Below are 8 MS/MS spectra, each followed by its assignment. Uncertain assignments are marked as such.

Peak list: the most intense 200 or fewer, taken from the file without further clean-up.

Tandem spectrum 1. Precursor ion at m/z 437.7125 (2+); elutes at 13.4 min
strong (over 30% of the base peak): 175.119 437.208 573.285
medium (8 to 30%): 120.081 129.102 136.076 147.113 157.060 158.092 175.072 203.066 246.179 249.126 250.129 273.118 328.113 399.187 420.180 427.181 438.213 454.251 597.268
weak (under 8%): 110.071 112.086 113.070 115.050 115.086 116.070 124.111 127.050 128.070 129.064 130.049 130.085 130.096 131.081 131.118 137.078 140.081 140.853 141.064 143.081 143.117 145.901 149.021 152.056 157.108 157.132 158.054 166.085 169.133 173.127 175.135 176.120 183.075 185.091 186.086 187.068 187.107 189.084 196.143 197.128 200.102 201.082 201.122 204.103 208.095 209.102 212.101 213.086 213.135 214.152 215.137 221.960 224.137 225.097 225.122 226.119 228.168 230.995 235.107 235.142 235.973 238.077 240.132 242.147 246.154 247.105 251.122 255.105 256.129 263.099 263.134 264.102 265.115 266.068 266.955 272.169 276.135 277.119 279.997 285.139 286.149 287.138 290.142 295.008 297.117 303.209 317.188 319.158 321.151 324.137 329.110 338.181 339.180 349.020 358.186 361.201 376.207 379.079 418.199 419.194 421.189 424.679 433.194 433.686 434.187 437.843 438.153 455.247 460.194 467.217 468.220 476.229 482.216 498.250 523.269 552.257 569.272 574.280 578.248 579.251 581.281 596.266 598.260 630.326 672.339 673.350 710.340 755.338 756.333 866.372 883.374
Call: SDVPDDVK
Probability: 90%
Lower-ranked matches: none
Molecular formula: C36H59N9O16; Theoretical neutral mass: 873.4080 Da; Matched intensity: 15%; Backbone bonds with an ion: 6 of 7; Precursor neutral mass: 873.410 Da
Ion assignments:
| m/z | ion |
|---|---|
| 147.113 | y1 |
| 246.179 | y2 |
| 361.201 | y3 |
| 476.229 | y4 |
| 573.285 | y5 |
| 672.339 | y6 |
| 203.066 | b2 |
| 399.187 | b4 |
| 129.102 | y1-18 |
| 130.085 | y1-17 |
| 228.168 | y2-18 |
| 175.072 | a2 |

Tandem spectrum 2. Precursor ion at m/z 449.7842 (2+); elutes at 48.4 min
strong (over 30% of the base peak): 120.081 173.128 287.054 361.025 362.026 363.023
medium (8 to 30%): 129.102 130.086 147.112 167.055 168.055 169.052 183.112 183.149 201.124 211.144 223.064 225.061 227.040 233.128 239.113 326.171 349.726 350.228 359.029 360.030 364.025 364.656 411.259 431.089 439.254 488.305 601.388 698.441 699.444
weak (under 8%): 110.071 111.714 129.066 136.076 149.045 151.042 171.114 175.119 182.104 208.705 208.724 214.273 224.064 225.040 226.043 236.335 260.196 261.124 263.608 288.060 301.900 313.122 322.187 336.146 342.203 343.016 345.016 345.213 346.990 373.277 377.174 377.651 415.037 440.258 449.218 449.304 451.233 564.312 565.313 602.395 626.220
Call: SLPIDLIK
Probability: 95%
Lower-ranked matches: none
Molecular formula: C42H75N9O12; Theoretical neutral mass: 897.5535 Da; Matched intensity: 31%; Backbone bonds with an ion: 6 of 7; Precursor neutral mass: 897.554 Da
Ion assignments:
| m/z | ion |
|---|---|
| 147.112 | y1 |
| 260.196 | y2 |
| 373.277 | y3 |
| 488.305 | y4 |
| 601.388 | y5 |
| 698.441 | y6 |
| 349.726 | y6(2+) |
| 201.124 | b2 |
| 411.259 | b4 |
| 129.102 | y1-18 |
| 130.086 | y1-17 |
| 183.112 | b2-18 |
| 173.128 | a2 |
| 326.171 | int PID |
| 342.203 | int IDL |
| 439.254 | int LPID |
| 350.228 | y6(2+)+i |
| 440.258 | int LPID+i |
| 602.395 | y5+i |
| 699.444 | y6+i |

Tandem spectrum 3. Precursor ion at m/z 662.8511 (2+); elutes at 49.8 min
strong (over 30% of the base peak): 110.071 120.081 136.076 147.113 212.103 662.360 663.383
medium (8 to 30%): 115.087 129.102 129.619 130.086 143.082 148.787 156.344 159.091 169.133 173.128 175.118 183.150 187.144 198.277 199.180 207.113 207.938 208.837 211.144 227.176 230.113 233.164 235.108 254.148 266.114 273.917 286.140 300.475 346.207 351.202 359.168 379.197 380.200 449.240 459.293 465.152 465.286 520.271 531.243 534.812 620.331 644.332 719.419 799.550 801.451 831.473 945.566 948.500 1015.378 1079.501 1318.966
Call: AASFFENVLAQK
Probability: 95%
Lower-ranked matches: none
Molecular formula: C61H93N15O18; Theoretical neutral mass: 1323.6823 Da; Matched intensity: 25%; Backbone bonds with an ion: 6 of 11; Precursor neutral mass: 1323.688 Da
Ion assignments:
| m/z | ion |
|---|---|
| 147.113 | y1 |
| 346.207 | y3 |
| 459.293 | y4 |
| 801.451 | y7 |
| 143.082 | b2 |
| 230.113 | b3 |
| 129.102 | y1-18 |
| 130.086 | y1-17 |
| 212.103 | b3-18 |
| 359.168 | b4-18 |
| 115.087 | a2 |
| 120.081 | imm(F) |

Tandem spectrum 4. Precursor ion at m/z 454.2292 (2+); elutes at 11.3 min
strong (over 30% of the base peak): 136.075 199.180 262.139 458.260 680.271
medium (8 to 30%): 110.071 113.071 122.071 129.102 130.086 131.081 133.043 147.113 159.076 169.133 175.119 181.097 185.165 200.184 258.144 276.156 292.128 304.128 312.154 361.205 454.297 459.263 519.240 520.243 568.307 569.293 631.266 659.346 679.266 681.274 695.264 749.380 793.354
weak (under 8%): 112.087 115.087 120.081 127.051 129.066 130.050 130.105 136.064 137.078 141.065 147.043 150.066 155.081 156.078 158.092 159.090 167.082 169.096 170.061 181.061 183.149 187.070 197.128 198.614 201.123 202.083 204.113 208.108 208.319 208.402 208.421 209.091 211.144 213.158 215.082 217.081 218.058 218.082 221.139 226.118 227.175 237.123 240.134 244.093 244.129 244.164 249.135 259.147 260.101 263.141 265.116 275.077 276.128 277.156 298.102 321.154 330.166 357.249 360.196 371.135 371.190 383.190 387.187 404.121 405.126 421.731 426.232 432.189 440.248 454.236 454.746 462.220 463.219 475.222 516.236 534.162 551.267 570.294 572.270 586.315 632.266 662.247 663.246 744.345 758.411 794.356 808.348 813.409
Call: GTYQPVDK
Probability: 98%
Lower-ranked matches: none
Molecular formula: C40H62N10O14; Theoretical neutral mass: 906.4447 Da; Matched intensity: 40%; Backbone bonds with an ion: 6 of 7; Precursor neutral mass: 906.444 Da
Ion assignments:
| m/z | ion |
|---|---|
| 147.113 | y1 |
| 262.139 | y2 |
| 361.205 | y3 |
| 458.260 | y4 |
| 586.315 | y5 |
| 749.380 | y6 |
| 159.076 | b2 |
| 129.102 | y1-18 |
| 130.086 | y1-17 |
| 244.129 | y2-18 |
| 440.248 | y4-18 |
| 568.307 | y5-18 |
| 569.293 | y5-17 |
| 141.065 | b2-18 |
| 304.128 | b3-18 |
| 432.189 | b4-18 |
| 131.081 | a2 |
| 312.154 | int PVD |
| 136.075 | imm(Y) |
| 130.105 | y1-18+i |
| 137.078 | imm(Y)+i |
| 263.141 | y2+i |
| 459.263 | y4+i |
| 570.294 | y5-17+i |

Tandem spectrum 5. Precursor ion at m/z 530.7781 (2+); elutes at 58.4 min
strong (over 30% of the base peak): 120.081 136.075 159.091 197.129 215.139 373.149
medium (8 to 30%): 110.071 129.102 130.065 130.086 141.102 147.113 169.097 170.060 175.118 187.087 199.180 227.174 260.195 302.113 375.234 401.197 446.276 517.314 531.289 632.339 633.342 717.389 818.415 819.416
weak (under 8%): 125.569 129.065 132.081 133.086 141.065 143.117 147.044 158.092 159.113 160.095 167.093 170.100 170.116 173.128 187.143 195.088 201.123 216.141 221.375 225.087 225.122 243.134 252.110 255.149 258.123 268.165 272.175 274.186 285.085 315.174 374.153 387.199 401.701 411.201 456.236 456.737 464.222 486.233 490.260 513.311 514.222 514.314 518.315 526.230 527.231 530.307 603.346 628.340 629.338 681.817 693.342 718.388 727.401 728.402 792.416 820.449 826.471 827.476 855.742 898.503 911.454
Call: ELWDAWLK
Probability: 95%
Lower-ranked matches: none
Molecular formula: C52H73N11O13; Theoretical neutral mass: 1059.5389 Da; Matched intensity: 43%; Backbone bonds with an ion: 6 of 7; Precursor neutral mass: 1059.542 Da
Ion assignments:
| m/z | ion |
|---|---|
| 147.113 | y1 |
| 260.195 | y2 |
| 446.276 | y3 |
| 517.314 | y4 |
| 632.339 | y5 |
| 818.415 | y6 |
| 243.134 | b2 |
| 129.102 | y1-18 |
| 130.086 | y1-17 |
| 401.197 | y6-17(2+) |
| 225.122 | b2-18 |
| 411.201 | b3-18 |
| 526.230 | b4-18 |
| 215.139 | a2 |
| 373.149 | int WDA |
| 486.233 | int LWDA |
| 159.091 | imm(W) |
| 160.095 | imm(W)+i |
| 216.141 | a2+i |
| 374.153 | int WDA+i |
| 401.701 | y6-17(2+)+i |
| 518.315 | y4+i |
| 633.342 | y5+i |
| 819.416 | y6+i |

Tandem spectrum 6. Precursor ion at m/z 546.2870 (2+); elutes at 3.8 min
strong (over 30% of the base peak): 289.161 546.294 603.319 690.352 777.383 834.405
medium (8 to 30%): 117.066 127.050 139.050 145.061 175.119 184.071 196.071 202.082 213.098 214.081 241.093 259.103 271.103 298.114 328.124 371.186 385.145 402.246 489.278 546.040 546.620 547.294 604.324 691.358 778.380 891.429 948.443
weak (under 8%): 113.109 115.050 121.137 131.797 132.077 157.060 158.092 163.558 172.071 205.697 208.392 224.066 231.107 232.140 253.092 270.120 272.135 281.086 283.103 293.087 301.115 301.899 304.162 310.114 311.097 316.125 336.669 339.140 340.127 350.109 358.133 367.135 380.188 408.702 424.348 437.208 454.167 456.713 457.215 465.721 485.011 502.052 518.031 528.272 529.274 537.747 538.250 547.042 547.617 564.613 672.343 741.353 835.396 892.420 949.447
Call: unassigned
Precursor neutral mass: 1090.559 Da

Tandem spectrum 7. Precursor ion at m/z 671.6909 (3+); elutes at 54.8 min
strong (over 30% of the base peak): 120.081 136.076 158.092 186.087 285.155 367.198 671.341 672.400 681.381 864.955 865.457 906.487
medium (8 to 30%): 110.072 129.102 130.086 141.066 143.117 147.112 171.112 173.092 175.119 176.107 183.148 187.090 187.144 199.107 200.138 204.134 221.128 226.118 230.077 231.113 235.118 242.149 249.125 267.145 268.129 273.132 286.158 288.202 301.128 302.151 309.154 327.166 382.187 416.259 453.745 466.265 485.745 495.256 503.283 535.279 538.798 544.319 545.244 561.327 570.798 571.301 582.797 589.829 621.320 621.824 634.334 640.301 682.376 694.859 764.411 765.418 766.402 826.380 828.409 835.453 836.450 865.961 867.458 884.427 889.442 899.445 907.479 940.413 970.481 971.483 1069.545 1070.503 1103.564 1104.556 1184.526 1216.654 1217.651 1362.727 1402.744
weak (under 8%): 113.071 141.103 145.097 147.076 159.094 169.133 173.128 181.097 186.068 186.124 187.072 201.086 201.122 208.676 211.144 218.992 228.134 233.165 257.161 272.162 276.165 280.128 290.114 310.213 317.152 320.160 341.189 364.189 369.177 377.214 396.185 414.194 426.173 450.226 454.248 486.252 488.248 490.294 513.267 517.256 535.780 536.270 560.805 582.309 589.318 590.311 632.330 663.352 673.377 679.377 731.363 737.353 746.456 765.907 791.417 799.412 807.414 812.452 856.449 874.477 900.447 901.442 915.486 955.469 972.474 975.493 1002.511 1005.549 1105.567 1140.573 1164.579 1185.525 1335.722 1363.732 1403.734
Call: not identified
Precursor neutral mass: 2012.051 Da

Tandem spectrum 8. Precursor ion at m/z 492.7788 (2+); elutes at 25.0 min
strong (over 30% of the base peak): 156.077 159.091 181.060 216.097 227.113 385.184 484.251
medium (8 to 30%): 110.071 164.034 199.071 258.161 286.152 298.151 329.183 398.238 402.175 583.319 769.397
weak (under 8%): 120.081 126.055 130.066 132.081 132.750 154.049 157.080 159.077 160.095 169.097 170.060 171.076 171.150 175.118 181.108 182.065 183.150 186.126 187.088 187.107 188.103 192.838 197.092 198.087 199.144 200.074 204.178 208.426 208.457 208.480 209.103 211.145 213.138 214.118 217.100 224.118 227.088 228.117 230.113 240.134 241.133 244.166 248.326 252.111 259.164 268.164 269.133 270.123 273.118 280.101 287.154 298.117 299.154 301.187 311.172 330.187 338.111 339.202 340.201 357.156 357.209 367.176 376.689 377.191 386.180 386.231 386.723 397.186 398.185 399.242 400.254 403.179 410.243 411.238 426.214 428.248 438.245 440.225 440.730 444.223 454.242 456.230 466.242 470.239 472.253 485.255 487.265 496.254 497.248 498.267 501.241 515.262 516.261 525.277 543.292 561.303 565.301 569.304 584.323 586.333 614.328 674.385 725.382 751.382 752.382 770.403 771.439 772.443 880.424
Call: VNPLYPGPK
Probability: 90%
Lower-ranked matches: none
Molecular formula: C47H73N11O12; Theoretical neutral mass: 983.5440 Da; Matched intensity: 8%; Backbone bonds with an ion: 6 of 8; Precursor neutral mass: 983.543 Da
Ion assignments:
| m/z | ion |
|---|---|
| 244.166 | y2 |
| 301.187 | y3 |
| 398.238 | y4 |
| 561.303 | y5 |
| 674.385 | y6 |
| 771.439 | y7 |
| 214.118 | b2 |
| 311.172 | b3 |
| 329.183 | y6-17(2+) |
| 197.092 | b2-17 |
| 569.304 | b5-18 |
| 186.126 | a2 |
| 399.242 | y4+i |
| 772.443 | y7+i |

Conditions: Digestion of the proteins employed trypsin. MS/MS on Q Exactive, fragmentation by HCD.